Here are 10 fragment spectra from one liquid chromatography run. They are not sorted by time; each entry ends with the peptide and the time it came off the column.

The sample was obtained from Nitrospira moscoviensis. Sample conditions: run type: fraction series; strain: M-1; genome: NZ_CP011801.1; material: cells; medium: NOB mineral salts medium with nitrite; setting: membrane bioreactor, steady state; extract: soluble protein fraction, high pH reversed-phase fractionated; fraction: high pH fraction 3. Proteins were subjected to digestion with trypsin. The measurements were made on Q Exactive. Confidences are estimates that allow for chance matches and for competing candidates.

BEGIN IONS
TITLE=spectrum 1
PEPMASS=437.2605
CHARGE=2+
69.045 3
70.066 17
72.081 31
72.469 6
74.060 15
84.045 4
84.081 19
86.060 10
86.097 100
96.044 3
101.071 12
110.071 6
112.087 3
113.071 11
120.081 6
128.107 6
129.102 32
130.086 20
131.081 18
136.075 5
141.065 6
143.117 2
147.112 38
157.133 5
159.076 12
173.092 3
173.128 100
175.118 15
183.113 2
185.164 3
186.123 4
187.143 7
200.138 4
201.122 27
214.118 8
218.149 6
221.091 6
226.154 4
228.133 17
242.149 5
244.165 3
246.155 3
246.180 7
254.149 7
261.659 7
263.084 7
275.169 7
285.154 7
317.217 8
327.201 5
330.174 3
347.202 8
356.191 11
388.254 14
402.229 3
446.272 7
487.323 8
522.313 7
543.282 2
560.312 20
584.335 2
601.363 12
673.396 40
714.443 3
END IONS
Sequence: TVLNVTAR (99%)
Fragment annotation: [(72.081, "Imm-V"), (74.060, "a1"), (86.097, "Imm-L/I"), (112.087, "Imm-R-NH3"), (173.092, "int(TA)"), (173.128, "a2"), (175.118, "y1"), (183.113, "b2-H2O"), (186.123, "int(NV-CO)"), (200.138, "int(LN-CO)"), (201.122, "b2"), (214.118, "int(NV)"), (228.133, "int(LN)"), (246.155, "y2"), (327.201, "int(VLN)"), (330.174, "y3-NH3"), (347.202, "y3"), (446.272, "y4"), (543.282, "y5-NH3"), (560.312, "y5"), (673.396, "y6")]
Apparently also in the isolation window: GTLNVAAVK/2 at m/z 436.76, with y1 147.112, b2 159.076, y2 246.180, y3 317.217, y4 388.254, y5 487.323, y6 601.363, y7 714.443
Elution time: 24.8 minutes

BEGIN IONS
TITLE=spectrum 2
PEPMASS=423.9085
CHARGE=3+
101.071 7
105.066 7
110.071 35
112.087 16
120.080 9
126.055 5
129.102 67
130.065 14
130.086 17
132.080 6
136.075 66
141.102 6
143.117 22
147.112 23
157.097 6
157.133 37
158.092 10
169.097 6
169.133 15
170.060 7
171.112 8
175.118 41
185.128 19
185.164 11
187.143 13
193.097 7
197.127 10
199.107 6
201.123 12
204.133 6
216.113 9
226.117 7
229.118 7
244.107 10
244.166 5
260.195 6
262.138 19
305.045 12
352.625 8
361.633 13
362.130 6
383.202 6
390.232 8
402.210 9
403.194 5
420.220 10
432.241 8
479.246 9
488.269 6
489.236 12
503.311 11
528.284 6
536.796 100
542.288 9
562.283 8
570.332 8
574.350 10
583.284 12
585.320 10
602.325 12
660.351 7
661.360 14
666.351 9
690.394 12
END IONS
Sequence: KGYAYLALKDK (99%)
Fragment annotation: [(129.102, "y1-H2O"), (130.086, "y1-NH3"), (136.075, "Imm-Y"), (147.112, "y1"), (169.097, "b2-NH3"), (262.138, "y2"), (390.232, "y3"), (402.210, "b4-H2O"), (403.194, "b4-NH3"), (420.220, "b4"), (432.241, "b8-NH3++"), (503.311, "y4"), (574.350, "y5"), (583.284, "b5")]
Elution time: 26.7 minutes

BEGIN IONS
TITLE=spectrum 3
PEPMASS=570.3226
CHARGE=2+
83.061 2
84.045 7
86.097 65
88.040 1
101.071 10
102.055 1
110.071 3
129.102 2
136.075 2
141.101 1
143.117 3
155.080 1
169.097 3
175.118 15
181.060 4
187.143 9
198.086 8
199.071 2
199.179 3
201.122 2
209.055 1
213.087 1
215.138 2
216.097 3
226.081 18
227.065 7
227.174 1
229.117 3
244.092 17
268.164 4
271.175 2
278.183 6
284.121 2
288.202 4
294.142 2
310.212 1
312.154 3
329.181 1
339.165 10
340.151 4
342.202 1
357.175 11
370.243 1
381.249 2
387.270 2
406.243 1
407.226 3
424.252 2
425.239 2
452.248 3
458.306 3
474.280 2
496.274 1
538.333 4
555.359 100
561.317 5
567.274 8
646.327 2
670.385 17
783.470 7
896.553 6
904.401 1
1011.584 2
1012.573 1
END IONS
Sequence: QDLIDPAVLR (99%)
Fragment annotation: [(84.045, "Imm-Q-NH3"), (86.097, "Imm-L/I"), (88.040, "Imm-D"), (101.071, "a1"), (141.101, "int(PA-CO)"), (169.097, "int(PA)"), (175.118, "y1"), (199.179, "int(LI-CO)"), (201.122, "int(DL-CO)"), (213.087, "int(DP)"), (216.097, "a2"), (226.081, "b2-H2O"), (227.065, "b2-NH3"), (227.174, "int(LI)"), (229.117, "int(DL)"), (244.092, "b2"), (268.164, "int(PAV)"), (271.175, "y2-NH3"), (278.183, "y5++"), (284.121, "int(DPA)"), (288.202, "y2"), (329.181, "a3"), (339.165, "b3-H2O"), (340.151, "b3-NH3"), (342.202, "int(DLI)"), (357.175, "b3"), (370.243, "y3-NH3"), (381.249, "int(PAVL)"), (387.270, "y3"), (452.248, "b4-H2O"), (458.306, "y4"), (538.333, "y5-NH3"), (555.359, "y5"), (561.317, "prec-H2O++"), (567.274, "b5-H2O"), (670.385, "y6"), (783.470, "y7"), (896.553, "y8"), (1011.584, "y9")]
Elution time: 61.0 minutes

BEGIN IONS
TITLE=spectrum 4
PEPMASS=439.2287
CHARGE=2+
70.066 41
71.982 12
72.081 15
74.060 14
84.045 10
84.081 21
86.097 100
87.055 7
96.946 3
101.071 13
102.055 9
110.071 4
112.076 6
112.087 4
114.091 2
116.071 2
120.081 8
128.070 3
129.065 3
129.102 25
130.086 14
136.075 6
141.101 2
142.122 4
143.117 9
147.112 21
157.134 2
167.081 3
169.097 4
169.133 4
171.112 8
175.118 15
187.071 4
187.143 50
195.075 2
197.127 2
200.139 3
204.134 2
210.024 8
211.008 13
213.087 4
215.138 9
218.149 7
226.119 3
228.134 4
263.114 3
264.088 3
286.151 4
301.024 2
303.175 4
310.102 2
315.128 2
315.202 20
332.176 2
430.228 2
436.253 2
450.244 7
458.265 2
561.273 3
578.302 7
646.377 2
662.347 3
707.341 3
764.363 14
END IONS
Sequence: LGEQFQR (99%)
Fragment annotation: [(84.045, "Imm-E-H2O"), (86.097, "Imm-L/I"), (101.071, "Imm-Q"), (102.055, "Imm-E"), (112.087, "Imm-R-NH3"), (120.081, "Imm-F"), (143.117, "a2"), (171.112, "b2"), (175.118, "y1"), (286.151, "y2-NH3"), (303.175, "y2"), (315.128, "int(GEQ)"), (450.244, "y3"), (561.273, "y4-NH3"), (578.302, "y4"), (707.341, "y5"), (764.363, "y6")]
Elution time: 24.0 minutes

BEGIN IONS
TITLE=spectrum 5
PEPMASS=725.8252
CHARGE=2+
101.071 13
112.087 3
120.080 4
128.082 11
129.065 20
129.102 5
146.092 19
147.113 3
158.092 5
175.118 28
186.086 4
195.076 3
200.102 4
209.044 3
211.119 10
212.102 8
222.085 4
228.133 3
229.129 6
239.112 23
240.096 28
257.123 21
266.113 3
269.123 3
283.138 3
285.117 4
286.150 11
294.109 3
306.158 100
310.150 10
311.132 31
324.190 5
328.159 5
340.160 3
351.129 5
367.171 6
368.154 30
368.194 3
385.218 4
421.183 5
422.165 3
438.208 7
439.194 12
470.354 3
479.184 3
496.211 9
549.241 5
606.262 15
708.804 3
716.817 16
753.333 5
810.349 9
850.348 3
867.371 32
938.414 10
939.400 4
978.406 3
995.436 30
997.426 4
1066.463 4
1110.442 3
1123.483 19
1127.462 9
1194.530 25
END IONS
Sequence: QQAGAGAGGFGGADMR (99%)
Fragment annotation: [(101.071, "a1"), (112.087, "Imm-R-NH3"), (120.080, "Imm-F"), (129.065, "int(AG)"), (158.092, "y1-NH3"), (175.118, "y1"), (186.086, "int(GAG)"), (200.102, "int(QA)"), (229.129, "a2"), (239.112, "b2-H2O"), (240.096, "b2-NH3"), (257.123, "b2"), (306.158, "y2"), (310.150, "b3-H2O"), (311.132, "b3-NH3"), (328.159, "b3"), (367.171, "b4-H2O"), (368.154, "b4-NH3"), (421.183, "y3"), (438.208, "b5-H2O"), (439.194, "b5-NH3"), (496.211, "b6-NH3"), (549.241, "y5"), (606.262, "y6"), (716.817, "prec-H2O++"), (753.333, "y7"), (810.349, "y8"), (850.348, "y9-NH3"), (867.371, "y9"), (938.414, "y10"), (978.406, "y11-NH3"), (995.436, "y11"), (1066.463, "y12"), (1123.483, "y13"), (1194.530, "y14")]
Elution time: 33.1 minutes

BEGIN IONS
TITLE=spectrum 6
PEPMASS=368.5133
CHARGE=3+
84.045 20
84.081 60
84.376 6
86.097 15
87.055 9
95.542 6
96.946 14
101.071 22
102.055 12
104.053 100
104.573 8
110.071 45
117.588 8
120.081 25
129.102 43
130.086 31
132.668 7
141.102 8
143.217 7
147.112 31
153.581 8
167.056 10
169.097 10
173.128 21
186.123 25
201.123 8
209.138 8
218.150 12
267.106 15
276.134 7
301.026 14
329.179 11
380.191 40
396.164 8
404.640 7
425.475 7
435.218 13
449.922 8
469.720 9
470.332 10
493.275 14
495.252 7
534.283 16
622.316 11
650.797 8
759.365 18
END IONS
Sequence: MNVHEFQAK (99%)
Fragment annotation: [(84.045, "Imm-E-H2O"), (84.081, "Imm-K-NH3"), (87.055, "Imm-N"), (101.071, "Imm-Q"), (102.055, "Imm-E"), (104.053, "Imm-M"), (110.071, "Imm-H"), (120.081, "Imm-F"), (129.102, "y1-H2O"), (130.086, "y1-NH3"), (147.112, "y1"), (201.123, "y2-NH3"), (218.150, "y2"), (267.106, "int(HE)"), (276.134, "int(FQ)"), (329.179, "y3-NH3"), (380.191, "y6++"), (493.275, "y4"), (622.316, "y5")]
Elution time: 21.0 minutes

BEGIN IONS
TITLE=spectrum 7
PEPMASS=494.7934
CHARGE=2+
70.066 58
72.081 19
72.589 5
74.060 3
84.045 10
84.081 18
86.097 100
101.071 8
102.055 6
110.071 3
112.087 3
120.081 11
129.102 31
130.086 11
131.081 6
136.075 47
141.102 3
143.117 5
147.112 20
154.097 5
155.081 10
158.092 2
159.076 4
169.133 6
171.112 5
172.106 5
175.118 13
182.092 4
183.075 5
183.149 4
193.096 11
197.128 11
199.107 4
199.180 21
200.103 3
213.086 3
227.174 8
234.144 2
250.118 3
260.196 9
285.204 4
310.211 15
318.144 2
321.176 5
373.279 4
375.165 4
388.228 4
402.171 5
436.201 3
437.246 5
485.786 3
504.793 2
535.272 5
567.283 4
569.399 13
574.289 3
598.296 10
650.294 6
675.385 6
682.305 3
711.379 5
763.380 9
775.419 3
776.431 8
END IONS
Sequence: QAGYPVIIK (99%)
Fragment annotation: [(70.066, "Imm-P"), (72.081, "Imm-V"), (84.045, "Imm-Q-NH3"), (84.081, "Imm-K-NH3"), (86.097, "Imm-L/I"), (101.071, "a1"), (129.102, "y1-H2O"), (130.086, "y1-NH3"), (136.075, "Imm-Y"), (147.112, "y1"), (169.133, "int(PV-CO)"), (172.106, "a2"), (182.092, "b2-H2O"), (183.075, "b2-NH3"), (197.128, "int(PV)"), (200.103, "b2"), (260.196, "y2"), (285.204, "y5++"), (310.211, "int(PVI)"), (318.144, "int(GYP)"), (373.279, "y3"), (485.786, "prec-H2O++"), (569.399, "y5"), (598.296, "b6-H2O"), (711.379, "b7-H2O")]
Apparently also in the isolation window: ILIDVDSSK/2 at m/z 495.28, with b2 227.174, y2 234.144, y3 321.176, y4 436.201, y5 535.272, y6 650.294, y7 763.380
Elution time: 38.4 minutes

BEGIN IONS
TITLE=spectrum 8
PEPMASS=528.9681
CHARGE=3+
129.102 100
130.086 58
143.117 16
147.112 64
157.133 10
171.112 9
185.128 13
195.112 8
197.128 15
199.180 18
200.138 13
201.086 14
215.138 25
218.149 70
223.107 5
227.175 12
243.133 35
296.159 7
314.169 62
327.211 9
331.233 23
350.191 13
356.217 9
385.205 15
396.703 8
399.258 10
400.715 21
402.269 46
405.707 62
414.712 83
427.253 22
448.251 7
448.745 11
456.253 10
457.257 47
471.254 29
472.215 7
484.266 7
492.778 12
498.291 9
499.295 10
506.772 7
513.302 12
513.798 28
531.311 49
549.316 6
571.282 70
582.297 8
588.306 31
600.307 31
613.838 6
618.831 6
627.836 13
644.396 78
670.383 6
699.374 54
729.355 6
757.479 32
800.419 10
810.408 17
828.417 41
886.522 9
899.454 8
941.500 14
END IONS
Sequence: VAREDKEILEALAK (99%)
Fragment annotation: [(129.102, "y1-H2O"), (130.086, "y1-NH3"), (143.117, "a2"), (147.112, "y1"), (157.133, "int(AL-CO)"), (171.112, "b2"), (185.128, "int(AL)"), (199.180, "int(IL-CO)"), (200.138, "y2-H2O"), (201.086, "int(EA)"), (215.138, "int(EI-CO)"), (218.149, "y2"), (227.175, "int(IL)"), (243.133, "int(EI)"), (296.159, "int(LEA-H2O)"), (314.169, "int(LEA)"), (327.211, "b3"), (331.233, "y3"), (350.191, "b6++"), (356.217, "int(EIL)"), (385.205, "int(EALA)"), (402.269, "y4"), (405.707, "b7-H2O++"), (414.712, "b7++"), (427.253, "int(ILEA)"), (456.253, "b4"), (471.254, "b8++"), (472.215, "int(ARED)"), (499.295, "y9-NH3++"), (513.302, "y5-H2O"), (531.311, "y5"), (571.282, "b5"), (618.831, "b11-H2O++"), (627.836, "b11++"), (644.396, "y6"), (699.374, "b6"), (757.479, "y7"), (800.419, "a7"), (810.408, "b7-H2O"), (828.417, "b7"), (886.522, "y8"), (941.500, "b8")]
Elution time: 47.7 minutes

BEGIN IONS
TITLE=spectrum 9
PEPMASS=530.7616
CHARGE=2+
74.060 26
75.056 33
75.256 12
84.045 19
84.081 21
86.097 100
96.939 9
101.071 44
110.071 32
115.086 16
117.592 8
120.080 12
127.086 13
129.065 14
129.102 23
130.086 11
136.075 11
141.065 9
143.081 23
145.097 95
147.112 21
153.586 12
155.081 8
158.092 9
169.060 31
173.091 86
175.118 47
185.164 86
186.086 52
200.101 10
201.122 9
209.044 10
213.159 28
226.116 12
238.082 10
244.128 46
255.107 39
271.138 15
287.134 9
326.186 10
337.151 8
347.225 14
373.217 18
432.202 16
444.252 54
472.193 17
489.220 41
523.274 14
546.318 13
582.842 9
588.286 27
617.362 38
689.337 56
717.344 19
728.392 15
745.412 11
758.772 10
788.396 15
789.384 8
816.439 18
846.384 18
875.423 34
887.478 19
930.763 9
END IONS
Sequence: GQSVTVGPC(+57.02)R (99%)
Fragment annotation: [(74.060, "Imm-T"), (84.045, "Imm-Q-NH3"), (101.071, "Imm-Q"), (158.092, "a2"), (169.060, "b2-NH3"), (175.118, "y1"), (186.086, "b2"), (255.107, "b3-H2O"), (432.202, "y3"), (472.193, "y4-NH3"), (489.220, "y4"), (588.286, "y5"), (689.337, "y6"), (788.396, "y7"), (875.423, "y8")]
Apparently also in the isolation window: TAAAQAAQSLK/2 at m/z 530.29, with y1 147.112, b2 173.091, b3 244.128, y3 347.225, y5 546.318, y6 617.362, y7 745.412
Elution time: 18.6 minutes

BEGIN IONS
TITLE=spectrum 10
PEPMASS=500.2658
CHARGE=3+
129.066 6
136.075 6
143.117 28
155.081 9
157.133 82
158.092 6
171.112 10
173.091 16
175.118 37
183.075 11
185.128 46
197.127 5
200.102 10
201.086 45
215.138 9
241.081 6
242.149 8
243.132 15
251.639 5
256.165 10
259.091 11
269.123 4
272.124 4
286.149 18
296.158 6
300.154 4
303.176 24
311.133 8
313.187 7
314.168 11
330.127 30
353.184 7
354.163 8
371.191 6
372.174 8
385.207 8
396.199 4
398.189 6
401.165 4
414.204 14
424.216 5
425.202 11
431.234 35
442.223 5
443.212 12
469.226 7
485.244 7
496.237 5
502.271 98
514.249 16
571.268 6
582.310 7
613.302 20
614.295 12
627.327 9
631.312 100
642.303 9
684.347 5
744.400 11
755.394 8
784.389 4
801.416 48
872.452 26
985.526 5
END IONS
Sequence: ALAEELAGLEAQQR (99%)
Fragment annotation: [(129.066, "int(AG)"), (143.117, "int(GL-CO)"), (157.133, "a2"), (158.092, "y1-NH3"), (171.112, "int(GL)"), (173.091, "int(AE-CO)"), (175.118, "y1"), (183.075, "int(AE-H2O)"), (185.128, "b2"), (200.102, "int(AQ)"), (201.086, "int(AE)"), (215.138, "int(EL-CO)"), (241.081, "int(EE-H2O)"), (242.149, "int(LAG)"), (243.132, "int(EL)"), (251.639, "y4++"), (256.165, "b3"), (259.091, "int(EE)"), (286.149, "y2-NH3"), (296.158, "int(LAE-H2O)"), (300.154, "int(GLE)"), (303.176, "y2"), (314.168, "int(LAE)"), (330.127, "int(AEE)"), (354.163, "int(EEL-H2O)"), (371.191, "int(ELAG)"), (372.174, "int(EEL)"), (385.207, "b4"), (414.204, "y3-NH3"), (431.234, "y3"), (443.212, "int(LAEE)"), (485.244, "y4-NH3"), (496.237, "b5-H2O"), (502.271, "y4"), (514.249, "b5"), (613.302, "y5-H2O"), (627.327, "b6"), (631.312, "y5"), (744.400, "y6"), (755.394, "b8"), (784.389, "y7-NH3"), (801.416, "y7"), (872.452, "y8")]
Elution time: 67.7 minutes